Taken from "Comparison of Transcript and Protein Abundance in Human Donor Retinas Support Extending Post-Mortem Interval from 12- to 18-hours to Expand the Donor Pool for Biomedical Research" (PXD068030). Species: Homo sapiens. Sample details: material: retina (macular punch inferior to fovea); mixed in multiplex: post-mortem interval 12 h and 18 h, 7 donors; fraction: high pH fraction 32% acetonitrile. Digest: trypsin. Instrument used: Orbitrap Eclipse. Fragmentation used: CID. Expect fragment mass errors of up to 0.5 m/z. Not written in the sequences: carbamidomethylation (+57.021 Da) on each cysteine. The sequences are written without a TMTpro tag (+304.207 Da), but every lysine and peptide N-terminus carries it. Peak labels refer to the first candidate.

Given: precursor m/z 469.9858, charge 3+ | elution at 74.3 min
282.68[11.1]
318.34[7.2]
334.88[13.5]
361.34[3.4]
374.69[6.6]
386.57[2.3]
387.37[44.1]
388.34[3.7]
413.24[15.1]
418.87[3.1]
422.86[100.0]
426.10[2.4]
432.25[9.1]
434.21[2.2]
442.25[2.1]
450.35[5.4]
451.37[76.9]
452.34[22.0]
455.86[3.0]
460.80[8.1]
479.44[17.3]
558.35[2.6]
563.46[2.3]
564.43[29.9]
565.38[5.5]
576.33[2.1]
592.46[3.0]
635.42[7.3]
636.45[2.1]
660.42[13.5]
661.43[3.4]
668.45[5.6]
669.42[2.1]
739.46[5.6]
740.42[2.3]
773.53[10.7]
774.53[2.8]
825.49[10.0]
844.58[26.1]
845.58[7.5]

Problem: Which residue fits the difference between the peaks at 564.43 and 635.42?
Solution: The separation is 70.99, consistent with alanine (A) at residue mass 71.04.

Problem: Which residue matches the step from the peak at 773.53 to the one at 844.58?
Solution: The residue matching the gap of 71.05 is alanine (A), residue mass 71.04.

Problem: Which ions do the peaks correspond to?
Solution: 451.37 = y1 +K; 564.43 = y2 +I; 282.68 = y2(2+); 635.42 = y3 +A; 318.34 = y3(2+); 434.21 = b1 +E; 660.42 = b3 +LI; 773.53 = b4 +L; 387.37 = b4(2+); 844.58 = b5 +A; 422.86 = b5(2+); 479.44 = b6(2+) +I; 452.34 = y1 iso1; 565.38 = y2 iso1; 636.45 = y3 iso1; 661.43 = b3 iso1; 774.53 = b4 iso1; 845.58 = b5 iso1

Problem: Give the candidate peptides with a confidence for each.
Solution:
- ELILAIK, fairly high, 85%
- ELLLALK, very low, 15%